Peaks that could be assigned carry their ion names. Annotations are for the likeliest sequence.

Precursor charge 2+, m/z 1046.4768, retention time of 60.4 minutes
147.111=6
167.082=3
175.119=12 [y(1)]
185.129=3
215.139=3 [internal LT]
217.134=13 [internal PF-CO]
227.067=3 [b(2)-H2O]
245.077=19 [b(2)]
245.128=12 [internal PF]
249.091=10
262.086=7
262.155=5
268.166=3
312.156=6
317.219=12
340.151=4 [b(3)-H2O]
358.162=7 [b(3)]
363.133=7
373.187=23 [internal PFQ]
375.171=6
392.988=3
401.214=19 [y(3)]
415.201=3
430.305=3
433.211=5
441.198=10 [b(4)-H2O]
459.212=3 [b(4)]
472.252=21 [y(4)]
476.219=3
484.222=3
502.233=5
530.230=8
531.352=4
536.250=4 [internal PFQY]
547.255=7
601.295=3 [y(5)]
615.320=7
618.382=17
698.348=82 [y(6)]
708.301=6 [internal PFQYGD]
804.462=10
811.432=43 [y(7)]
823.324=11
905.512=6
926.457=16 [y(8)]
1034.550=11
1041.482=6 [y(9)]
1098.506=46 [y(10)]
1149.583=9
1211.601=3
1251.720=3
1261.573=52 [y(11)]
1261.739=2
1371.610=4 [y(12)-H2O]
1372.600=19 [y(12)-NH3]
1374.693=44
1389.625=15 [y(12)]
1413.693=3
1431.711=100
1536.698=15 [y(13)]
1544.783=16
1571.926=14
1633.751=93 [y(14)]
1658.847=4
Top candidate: EDLTPFQYGDDIPEAPER
Chance of being right: 99%
Molecular formula: C92H134N22O34; Monoisotopic mass: 2090.9433 Da; Bonds covered: 15 of 17; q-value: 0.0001; From protein: Asparagine--tRNA ligase, cytoplasmic (G4LWW1); Residues: 403-420; Species: Schistosoma mansoni; Observed mass: 2090.939 Da; Stretches of unproven order: E1-D2, P16-E17
Another precursor seems to contribute: LATM[Oxidation]NLGPQDETWSTLGLK, charge 2, m/z 1046.03; its peaks: 147.111 -> y(1); 185.129 -> b(2); 317.219 -> y(3); 430.305 -> y(4); 433.211 -> b(4); 531.352 -> y(5); 547.255 -> b(5); 618.382 -> y(6); 804.462 -> y(7); 905.512 -> y(8); 1034.550 -> y(9); 1149.583 -> y(10); 1374.693 -> y(12); 1431.711 -> y(13); 1658.847 -> y(15)

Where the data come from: Source species: Schistosoma mansoni. Sample conditions: material: esophageal fragment; time: adult, 45 days after mouse infection. Digestion: trypsin.